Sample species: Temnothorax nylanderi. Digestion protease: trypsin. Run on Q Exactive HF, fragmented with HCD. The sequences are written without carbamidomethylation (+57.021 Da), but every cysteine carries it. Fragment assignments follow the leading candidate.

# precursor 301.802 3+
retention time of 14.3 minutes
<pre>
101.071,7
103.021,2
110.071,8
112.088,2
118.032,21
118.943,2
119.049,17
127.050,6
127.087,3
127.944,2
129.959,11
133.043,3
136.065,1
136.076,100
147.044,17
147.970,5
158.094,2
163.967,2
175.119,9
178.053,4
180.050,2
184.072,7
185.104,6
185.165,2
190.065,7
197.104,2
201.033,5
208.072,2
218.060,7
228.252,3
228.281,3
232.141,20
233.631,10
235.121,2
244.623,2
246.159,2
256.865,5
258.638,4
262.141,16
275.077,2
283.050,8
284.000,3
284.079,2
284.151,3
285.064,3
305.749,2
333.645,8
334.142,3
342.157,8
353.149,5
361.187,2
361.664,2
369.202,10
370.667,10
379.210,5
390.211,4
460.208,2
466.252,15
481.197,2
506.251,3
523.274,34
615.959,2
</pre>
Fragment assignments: immonium H at 110.07, immonium R-NH3 at 112.09, immonium C(cam) at 133.04, immonium Y at 136.08, y1-NH3+ at 158.09, y1+ at 175.12, y3++ at 185.10, internal GC-CO at 190.07, internal GC at 218.06, y2+ at 232.14, y4++ at 233.63, internal PH at 235.12, y5++ at 262.14, y6-NH3++ at 333.65, y6++ at 342.16, y3+ at 369.20, y7++ at 370.67, y4+ at 466.25, y5-NH3+ at 506.25, y5+ at 523.27
Best hit: YGCGPHGR
Est. probability: 99%
Modified residues: only the fixed ones; Calculated monoisotopic mass: 902.3817 Da; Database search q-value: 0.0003; Precursor neutral mass: 902.384 Da; Order taken from the database: none